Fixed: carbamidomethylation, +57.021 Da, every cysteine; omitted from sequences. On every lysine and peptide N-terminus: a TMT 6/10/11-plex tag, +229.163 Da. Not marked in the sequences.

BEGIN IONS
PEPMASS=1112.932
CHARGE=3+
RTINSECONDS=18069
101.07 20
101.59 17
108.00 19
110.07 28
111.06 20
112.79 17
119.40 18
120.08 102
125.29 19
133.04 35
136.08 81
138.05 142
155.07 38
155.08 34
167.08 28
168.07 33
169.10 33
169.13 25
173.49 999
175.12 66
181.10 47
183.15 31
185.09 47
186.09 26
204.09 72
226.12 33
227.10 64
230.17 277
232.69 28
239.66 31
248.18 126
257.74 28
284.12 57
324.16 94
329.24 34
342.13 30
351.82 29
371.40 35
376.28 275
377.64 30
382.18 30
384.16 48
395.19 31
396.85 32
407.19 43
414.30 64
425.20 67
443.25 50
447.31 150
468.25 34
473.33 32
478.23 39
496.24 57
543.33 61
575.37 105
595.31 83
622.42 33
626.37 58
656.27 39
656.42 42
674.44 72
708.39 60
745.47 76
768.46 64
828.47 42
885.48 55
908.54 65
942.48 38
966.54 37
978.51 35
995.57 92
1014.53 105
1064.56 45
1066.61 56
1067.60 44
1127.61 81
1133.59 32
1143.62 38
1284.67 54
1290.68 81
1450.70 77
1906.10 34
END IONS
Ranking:
#1 EAILNDEIYCPPETAVLLASYAVQAK (0.99)
Modifications: only the fixed ones | Calculated mass: 3335.7729 Da | Intensity explained: 38% | Backbone bonds with an ion: 15 of 25 | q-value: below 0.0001 | Order not fixed by the main ion series: E1-I3, N5-D6, P11-L18
Labelled peaks:
immonium Q: 101.07
immonium C(cam): 133.04
immonium Y: 136.08
cleaved tag: 230.17
int(PPE): 324.16
y1: 376.28
int(PPET): 425.20
y2: 447.31
int(PPETA): 496.24
b3: 543.33
y3: 575.37
int(PPETAV): 595.31
b4: 656.42
y4: 674.44
y5: 745.47
b6: 885.48
y6: 908.54
y7: 995.57
b7: 1014.53
y8: 1066.61
b8: 1127.61
b9: 1290.68
b10: 1450.70

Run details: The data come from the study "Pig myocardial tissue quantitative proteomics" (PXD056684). Sampled organism(s): Sus scrofa domesticus. Conditions of this sample: strain: Large White; material: myocardial tissue. The protein sample was treated with trypsin for digestion. Acquisition: HCD on Orbitrap Fusion.